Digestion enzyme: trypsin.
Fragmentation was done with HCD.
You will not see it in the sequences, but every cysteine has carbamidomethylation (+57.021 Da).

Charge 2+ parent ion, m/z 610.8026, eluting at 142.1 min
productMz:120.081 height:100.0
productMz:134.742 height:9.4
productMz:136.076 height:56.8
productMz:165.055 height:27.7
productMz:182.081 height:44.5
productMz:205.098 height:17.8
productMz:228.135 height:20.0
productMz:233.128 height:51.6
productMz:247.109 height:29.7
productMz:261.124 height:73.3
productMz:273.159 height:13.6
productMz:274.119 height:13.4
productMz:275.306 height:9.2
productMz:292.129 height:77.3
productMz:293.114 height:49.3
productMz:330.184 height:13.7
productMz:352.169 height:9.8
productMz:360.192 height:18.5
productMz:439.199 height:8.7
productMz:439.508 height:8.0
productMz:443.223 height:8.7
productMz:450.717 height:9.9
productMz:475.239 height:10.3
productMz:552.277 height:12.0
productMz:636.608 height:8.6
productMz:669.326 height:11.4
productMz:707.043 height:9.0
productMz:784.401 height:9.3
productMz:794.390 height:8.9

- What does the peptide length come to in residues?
  10 residues long.

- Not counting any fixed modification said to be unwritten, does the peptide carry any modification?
  No, none.

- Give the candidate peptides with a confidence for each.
  1) FGFSLPYVQY: 0.99

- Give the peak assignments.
  y1 (182.081); y5 (669.326); b2 (205.098); b3 (352.169); b4 (439.199); b5 (552.277); y2-H2O (292.129); y2-NH3 (293.114); b7-H2O (794.390); internal VQ (228.135); internal PY-CO (233.128); internal PY (261.124); internal PYV (360.192); imm(F) (120.081); imm(Y) (136.076)

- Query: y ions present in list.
  y1 and y5.

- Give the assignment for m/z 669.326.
  m/z 669.326 corresponds to y5, i.e. the last 5 residues (PYVQY), charge 1+.

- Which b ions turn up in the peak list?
  b2, b3, b4 and b5.

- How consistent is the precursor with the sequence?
  The calculated m/z is 610.8030, so the error is -0.6 ppm.